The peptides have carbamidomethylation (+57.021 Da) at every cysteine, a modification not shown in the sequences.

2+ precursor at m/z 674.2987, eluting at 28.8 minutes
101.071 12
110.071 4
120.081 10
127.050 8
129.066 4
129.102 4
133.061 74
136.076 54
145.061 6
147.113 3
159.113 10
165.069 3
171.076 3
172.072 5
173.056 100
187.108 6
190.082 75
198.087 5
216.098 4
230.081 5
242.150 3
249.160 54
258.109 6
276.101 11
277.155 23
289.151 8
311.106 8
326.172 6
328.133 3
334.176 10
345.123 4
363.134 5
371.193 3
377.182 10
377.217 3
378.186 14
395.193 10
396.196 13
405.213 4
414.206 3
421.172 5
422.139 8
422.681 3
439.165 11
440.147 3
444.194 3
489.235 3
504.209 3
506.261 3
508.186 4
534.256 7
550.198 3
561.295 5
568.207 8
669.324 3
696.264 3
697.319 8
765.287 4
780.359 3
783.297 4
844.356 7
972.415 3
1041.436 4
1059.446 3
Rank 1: YLGAEYM[+15.9949]QSVGN
Confidence: 0.99
Competing matches: none in contention
PTMs: oxidation on M7; Precursor mass error: +1.2 ppm; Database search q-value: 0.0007; Source protein: Serotransferrin (Tf, Q921I1); Position in protein: 668-679
Labelled peaks:
101.071 12 Imm-Q
110.071 4 unknown
120.081 10 unknown
127.050 8 unknown
129.066 4 internal GA
129.102 4 unknown
133.061 74 y1
136.076 54 Imm-Y
145.061 6 unknown
147.113 3 unknown
159.113 10 internal SV-28
165.069 3 unknown
171.076 3 unknown
172.072 5 y2-18
173.056 100 y2-17
187.108 6 internal SV
190.082 75 y2
198.087 5 internal QS-18
216.098 4 internal QS
230.081 5 unknown
242.150 3 internal LGA
249.160 54 a2
258.109 6 internal GAE
276.101 11 internal M[+15.9949]Q
277.155 23 b2
289.151 8 y3
311.106 8 internal YM[+15.9949]
326.172 6 unknown
328.133 3 unknown
334.176 10 b3
345.123 4 internal M[+15.9949]QS-18
363.134 5 internal M[+15.9949]QS
371.193 3 internal LGAE
377.182 10 unknown
377.217 3 a4
378.186 14 unknown
395.193 10 unknown
396.196 13 unknown
405.213 4 b4
414.206 3 unknown
421.172 5 internal GAEY
422.139 8 internal EYM[+15.9949]-18
422.681 3 unknown
439.165 11 internal YM[+15.9949]Q
440.147 3 internal EYM[+15.9949]
444.194 3 unknown
489.235 3 unknown
504.209 3 unknown
506.261 3 a5
508.186 4 unknown
534.256 7 b5
550.198 3 unknown
561.295 5 unknown
568.207 8 internal EYM[+15.9949]Q
669.324 3 a6
696.264 3 unknown
697.319 8 b6
765.287 4 unknown
780.359 3 b7-64
783.297 4 unknown
844.356 7 b7
972.415 3 b8
1041.436 4 b9-18
1059.446 3 b9

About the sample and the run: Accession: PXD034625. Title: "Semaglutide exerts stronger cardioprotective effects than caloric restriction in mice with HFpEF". The origin of the sample is Mus musculus. Aged female mice were fed a high-fat diet with angiotensin II infusion to model HFpEF, then treated with semaglutide, vehicle or pair feeding, and compared with chow controls. Left ventricle and plasma proteomes were measured. Digestion: trypsin. The spectra were recorded with HCD fragmentation.